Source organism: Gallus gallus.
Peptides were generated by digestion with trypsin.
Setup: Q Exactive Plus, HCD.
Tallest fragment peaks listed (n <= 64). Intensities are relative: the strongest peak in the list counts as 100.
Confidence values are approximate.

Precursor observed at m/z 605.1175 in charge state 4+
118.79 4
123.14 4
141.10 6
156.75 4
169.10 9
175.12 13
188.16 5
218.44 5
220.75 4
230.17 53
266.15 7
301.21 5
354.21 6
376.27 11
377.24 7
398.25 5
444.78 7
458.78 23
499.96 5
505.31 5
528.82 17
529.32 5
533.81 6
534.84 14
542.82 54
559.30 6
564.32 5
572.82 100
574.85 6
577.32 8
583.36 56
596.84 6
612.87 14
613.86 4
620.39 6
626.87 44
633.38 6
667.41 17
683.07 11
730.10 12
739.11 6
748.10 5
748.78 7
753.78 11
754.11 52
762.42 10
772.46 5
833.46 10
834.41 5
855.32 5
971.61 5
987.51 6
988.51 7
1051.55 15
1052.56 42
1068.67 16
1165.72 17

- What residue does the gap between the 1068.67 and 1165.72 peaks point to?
  Observed 97.05, residue mass 97.05, matched to proline (P).

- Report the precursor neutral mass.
  2416.441 Da, calculated as (m/z − 1.00728) × 4.

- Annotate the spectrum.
  y1	175.12
y7	971.61
y8	1068.67
y8²⁺	534.84
y9	1165.72
y9²⁺	583.36
y11²⁺	667.41
y14³⁺	620.39
b1	301.21
b3	559.30
b4²⁺	458.78
b6²⁺	542.82
b8²⁺	626.87
b14³⁺	683.07
y3-NH3	354.21
y9-NH3²⁺	574.85
internal PAP	266.15
cleaved tag	230.17

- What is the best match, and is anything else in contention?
  (tmt)-AEEK(tmt)PAPAPPAATK(tmt)PVR (prob. 99%)

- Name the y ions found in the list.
  y1, y7, y8, y9, y11 and y14.

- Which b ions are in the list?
  b1, b3, b4, b6, b8 and b14.

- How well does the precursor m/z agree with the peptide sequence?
  Theoretical m/z 605.1175; mass error -0.1 ppm.